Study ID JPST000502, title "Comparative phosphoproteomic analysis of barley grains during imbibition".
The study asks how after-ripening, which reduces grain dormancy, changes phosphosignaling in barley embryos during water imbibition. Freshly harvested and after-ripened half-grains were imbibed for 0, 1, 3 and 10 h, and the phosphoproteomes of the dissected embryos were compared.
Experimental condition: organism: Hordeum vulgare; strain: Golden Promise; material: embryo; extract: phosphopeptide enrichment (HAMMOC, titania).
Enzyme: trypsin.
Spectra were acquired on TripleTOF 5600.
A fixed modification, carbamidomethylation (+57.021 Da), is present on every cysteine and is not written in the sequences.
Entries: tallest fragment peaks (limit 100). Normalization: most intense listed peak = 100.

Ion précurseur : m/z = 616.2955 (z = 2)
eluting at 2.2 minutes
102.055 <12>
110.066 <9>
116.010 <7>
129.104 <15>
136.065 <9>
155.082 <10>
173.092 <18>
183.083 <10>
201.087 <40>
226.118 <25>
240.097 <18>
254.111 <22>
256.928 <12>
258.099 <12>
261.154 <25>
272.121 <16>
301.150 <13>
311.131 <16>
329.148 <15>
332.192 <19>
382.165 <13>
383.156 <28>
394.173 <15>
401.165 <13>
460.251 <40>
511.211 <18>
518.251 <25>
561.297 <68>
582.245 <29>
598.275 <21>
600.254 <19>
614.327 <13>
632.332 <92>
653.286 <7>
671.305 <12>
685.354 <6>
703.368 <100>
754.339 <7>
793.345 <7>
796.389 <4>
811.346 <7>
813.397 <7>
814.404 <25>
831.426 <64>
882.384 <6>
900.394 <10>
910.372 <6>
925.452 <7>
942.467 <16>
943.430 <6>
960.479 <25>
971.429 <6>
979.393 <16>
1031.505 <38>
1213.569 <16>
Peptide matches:
#1 EAAEQAATGAANK (confidence 90%)
Modifications: none | Calculated mass: 1230.5840 Da | Cleavages seen: 9 of 12 | Stretches of unproven order: E1-A2, G9-A10, N12-K13
Matched peaks: 261.154 y2, 332.192 y3, 460.251 y5, 561.297 y6, 632.332 y7, 703.368 y8, 831.426 y9, 960.479 y10, 1031.505 y11, 201.087 b2, 272.121 b3, 401.165 b4, 600.254 b6, 671.305 b7, 900.394 b10, 971.429 b11, 614.327 y7-H2O, 685.354 y8-H2O, 814.404 y9-NH3, 942.467 y10-H2O, 943.430 y10-NH3, 254.111 b3-H2O, 383.156 b4-H2O, 511.211 b5-H2O, 582.245 b6-H2O, 653.286 b7-H2O, 754.339 b8-H2O, 811.346 b9-H2O, 882.384 b10-H2O, 102.055 a1, 173.092 a2, 301.150 int(AATG)